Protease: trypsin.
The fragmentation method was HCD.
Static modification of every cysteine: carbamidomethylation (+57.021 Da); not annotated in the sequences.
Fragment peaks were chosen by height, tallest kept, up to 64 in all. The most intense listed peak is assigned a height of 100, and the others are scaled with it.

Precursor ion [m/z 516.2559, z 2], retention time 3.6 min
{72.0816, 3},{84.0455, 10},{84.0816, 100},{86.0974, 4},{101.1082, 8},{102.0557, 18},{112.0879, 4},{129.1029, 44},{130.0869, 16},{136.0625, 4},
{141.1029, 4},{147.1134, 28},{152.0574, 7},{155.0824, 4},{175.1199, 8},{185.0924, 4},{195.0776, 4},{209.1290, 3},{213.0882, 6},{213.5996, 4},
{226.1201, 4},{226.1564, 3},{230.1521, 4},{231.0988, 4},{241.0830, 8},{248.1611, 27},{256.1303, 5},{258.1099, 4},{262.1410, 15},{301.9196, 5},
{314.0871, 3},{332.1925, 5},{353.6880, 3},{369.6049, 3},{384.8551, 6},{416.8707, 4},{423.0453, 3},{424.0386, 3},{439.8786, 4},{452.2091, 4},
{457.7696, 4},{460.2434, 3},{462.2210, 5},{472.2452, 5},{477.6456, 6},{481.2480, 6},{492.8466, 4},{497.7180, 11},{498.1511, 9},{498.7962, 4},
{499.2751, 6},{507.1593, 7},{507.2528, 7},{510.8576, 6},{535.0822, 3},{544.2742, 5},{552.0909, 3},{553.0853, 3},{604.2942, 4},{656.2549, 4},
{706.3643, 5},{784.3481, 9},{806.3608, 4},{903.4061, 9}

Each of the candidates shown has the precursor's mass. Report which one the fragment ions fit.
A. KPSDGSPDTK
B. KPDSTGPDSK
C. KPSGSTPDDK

A fits best.

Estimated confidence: confident
Annotation: 84.0816 = imm(K-NH3); 101.1082 = a1; 129.1029 = y1-H2O; 130.0869 = y1-NH3; 147.1134 = y1; 209.1290 = b2-NH3; 226.1564 = b2; 230.1521 = y2-H2O; 248.1611 = y2; 452.2091 = y9++; 460.2434 = y4; 507.2528 = precursor-H2O++; 604.2942 = y6; 784.3481 = b8; 806.3608 = y8; 903.4061 = y9